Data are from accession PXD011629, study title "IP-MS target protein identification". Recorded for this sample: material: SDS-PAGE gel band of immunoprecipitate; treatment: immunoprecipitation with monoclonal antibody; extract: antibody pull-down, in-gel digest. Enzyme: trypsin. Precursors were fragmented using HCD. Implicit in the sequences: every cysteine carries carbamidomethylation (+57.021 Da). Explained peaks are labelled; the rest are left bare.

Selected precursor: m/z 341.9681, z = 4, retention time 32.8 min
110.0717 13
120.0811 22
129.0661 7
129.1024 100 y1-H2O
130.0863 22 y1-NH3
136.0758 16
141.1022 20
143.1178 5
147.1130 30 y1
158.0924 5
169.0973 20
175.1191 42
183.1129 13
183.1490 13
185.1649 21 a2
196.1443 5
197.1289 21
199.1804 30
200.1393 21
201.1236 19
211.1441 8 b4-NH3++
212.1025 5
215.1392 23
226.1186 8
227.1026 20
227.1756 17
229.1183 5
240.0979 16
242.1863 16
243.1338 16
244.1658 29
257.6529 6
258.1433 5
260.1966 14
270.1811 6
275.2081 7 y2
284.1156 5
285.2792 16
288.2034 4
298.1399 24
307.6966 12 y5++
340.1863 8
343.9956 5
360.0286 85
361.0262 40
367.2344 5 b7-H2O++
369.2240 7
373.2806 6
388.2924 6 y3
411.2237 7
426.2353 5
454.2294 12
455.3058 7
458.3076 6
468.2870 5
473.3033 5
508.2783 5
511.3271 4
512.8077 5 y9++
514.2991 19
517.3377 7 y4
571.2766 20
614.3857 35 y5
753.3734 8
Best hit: IVKPAEIPELKK - 99%
Modified residues: none
Monoisotopic mass: 1363.8439 Da
Share of listed intensity explained: 25%
From protein: Kanadaptin (SLC4A1AP, Q9BWU0)
Neutral mass: 1363.843 Da
Residues whose order the peaks leave open: I1-K3, P4-I7